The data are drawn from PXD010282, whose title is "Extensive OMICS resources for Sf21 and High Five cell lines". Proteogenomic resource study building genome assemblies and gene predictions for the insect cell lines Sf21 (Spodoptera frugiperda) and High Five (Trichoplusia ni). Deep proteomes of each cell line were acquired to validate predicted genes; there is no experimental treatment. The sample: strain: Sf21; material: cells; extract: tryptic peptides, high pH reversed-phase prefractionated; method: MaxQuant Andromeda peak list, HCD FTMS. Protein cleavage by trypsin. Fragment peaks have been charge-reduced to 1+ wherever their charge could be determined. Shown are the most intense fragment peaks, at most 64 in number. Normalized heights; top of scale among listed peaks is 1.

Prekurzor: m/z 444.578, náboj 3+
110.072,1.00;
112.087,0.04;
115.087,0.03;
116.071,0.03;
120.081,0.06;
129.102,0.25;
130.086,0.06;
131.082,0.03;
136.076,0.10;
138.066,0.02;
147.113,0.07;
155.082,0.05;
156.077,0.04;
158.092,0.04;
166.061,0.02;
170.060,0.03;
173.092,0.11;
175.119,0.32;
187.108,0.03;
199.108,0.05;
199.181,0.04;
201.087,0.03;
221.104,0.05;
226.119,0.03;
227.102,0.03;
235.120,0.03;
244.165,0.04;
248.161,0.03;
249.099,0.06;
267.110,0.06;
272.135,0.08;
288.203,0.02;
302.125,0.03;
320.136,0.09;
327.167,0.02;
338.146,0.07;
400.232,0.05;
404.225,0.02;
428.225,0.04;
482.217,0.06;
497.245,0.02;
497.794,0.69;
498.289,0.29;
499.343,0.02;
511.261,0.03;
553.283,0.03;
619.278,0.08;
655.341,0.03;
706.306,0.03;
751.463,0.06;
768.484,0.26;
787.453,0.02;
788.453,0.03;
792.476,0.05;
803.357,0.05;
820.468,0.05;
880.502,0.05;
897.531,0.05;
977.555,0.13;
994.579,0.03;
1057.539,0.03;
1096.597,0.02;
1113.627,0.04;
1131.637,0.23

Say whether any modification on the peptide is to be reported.
No modification to report.

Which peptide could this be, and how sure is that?
AEHPENRPLIR - 0.99

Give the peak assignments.
110.072,immonium H
497.794,y_8^2+
175.119,y_1
768.484,y_6
1131.637,y_9
977.555,y_8-NH3
173.092,a_2
320.136,b_3-H2O
338.146,b_3
267.110,internal EH
751.463,y_6-NH3
249.099,internal EH-H2O
880.502,y_7-NH3
199.108,internal PE-CO
897.531,y_7
1113.627,y_9-H2O
158.092,y_1-NH3
112.087,immonium R-NH3
235.120,internal HP
994.579,y_8
201.087,b_2
227.102,internal PE
288.203,y_2
497.245,internal PENR

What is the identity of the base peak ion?
m/z 110.072: immonium H, the immonium ion of histidine.